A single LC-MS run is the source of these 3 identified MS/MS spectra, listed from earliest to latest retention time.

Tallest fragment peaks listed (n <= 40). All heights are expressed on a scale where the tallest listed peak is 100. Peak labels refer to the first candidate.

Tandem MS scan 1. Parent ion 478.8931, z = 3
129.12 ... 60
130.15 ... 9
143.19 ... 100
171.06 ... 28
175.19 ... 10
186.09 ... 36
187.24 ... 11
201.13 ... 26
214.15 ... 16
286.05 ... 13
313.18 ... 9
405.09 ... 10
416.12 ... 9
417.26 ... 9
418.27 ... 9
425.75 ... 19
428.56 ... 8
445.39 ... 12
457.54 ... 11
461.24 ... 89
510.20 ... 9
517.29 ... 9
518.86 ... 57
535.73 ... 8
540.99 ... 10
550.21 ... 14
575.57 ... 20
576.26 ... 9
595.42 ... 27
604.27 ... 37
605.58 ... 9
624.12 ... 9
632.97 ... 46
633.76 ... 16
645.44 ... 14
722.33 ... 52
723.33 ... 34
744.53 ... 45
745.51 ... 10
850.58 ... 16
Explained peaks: y1 +R = 175.19 | y4 +QSC(cam) = 550.21 | y6 +GD = 722.33 | y7++ +K = 425.75 | y8++ +A = 461.24 | y9++ +N(deam) = 518.86 | y10++ +L = 575.57 | y11++ +D = 632.97 | b2 +AV = 171.06 | b3 +D = 286.05 | y3-NH3 = 405.09 | a2 = 143.19
ID: AVDLN(deam)AKGDQSC(cam)R (confidence 98%)
Elemental formula: C56H95N19O23S | Measured neutral mass: 1433.657 Da

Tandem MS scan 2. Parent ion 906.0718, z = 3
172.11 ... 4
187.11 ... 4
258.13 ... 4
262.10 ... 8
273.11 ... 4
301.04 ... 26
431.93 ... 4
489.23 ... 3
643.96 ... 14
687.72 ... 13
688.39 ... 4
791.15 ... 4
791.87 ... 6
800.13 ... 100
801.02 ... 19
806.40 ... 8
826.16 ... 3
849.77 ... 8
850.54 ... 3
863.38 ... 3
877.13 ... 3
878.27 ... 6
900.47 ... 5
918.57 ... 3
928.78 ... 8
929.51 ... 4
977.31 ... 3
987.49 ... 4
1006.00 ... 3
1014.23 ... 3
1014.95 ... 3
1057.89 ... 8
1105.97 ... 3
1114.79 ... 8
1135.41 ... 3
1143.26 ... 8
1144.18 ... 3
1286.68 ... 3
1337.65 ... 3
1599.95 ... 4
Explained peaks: y2 +SR = 262.10 | y8 = 918.57 | y12 = 1286.68 | y12++ = 643.96 | y13++ +S = 687.72 | y18++ = 878.27 | y21++ +GNT = 1014.23 | y24++ +GGS = 1114.79 | y25++ +G = 1143.26 | y26+++ +M = 806.40 | b2 +(carb)-AG = 172.11 | b3 +E = 301.04 | b4 +M = 431.93 | b5 +G = 489.23 | a3 = 273.11 | y16++ or b19++ = 800.13 | y19++ or b22++ = 928.78
ID: (carb)-AGEMGGGSGNTGVPGASPAAEGNKNQDSR (confidence 85%)
Elemental formula: C105H170N38O45S | Measured neutral mass: 2715.194 Da

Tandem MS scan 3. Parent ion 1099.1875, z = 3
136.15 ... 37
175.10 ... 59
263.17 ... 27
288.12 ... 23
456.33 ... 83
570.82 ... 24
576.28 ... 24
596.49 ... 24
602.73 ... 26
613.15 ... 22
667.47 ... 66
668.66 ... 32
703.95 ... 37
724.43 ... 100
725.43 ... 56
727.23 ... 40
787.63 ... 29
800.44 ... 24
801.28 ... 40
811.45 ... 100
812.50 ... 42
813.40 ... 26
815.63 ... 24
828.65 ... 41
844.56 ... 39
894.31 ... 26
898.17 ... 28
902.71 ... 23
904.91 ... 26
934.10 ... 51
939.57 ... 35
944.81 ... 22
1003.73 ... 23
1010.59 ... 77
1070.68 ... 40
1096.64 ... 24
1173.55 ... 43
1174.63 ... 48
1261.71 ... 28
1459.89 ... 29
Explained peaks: y1 +R = 175.10 | y2 +L = 288.12 | y4 +PA = 456.33 | y6 +PN = 667.47 | y7 +G = 724.43 | y8 +S = 811.45 | y10 +AQ = 1010.59 | y11 +Y = 1173.55 | b2 +VY = 263.17 | b5 +GQQ = 576.28 | b14-H2O++ = 800.44 | y15-NH3++ or y22+++ = 787.63 | y9 or y18++ = 939.57 | y14 or b27-H2O++ = 1459.89 | imm(Y) = 136.15 | y6 iso1 = 668.66 | y7 iso1 = 725.43 | y8 iso1 = 812.50
ID: VYGQQQVMAHQM(ox)SISMAQSYAQSGPNPALR selected as M+1 (confidence 90%)
Elemental formula: C139H220N42O45S3 | Source protein: DUF305 domain-containing protein (BK022_10350, A0A1S1P4X6) | Measured neutral mass: 3294.541 Da (M+1 peak)

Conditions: Taxon: Methylorubrum extorquens PA1. Conditions of this sample: strain: PA1; material: bacterial cells; setting: in planta (Arabidopsis thaliana phyllosphere). Enzyme: trypsin. How were the spectra acquired? On Orbitrap Fusion, using HCD. Fragment tolerance: 0.5 m/z.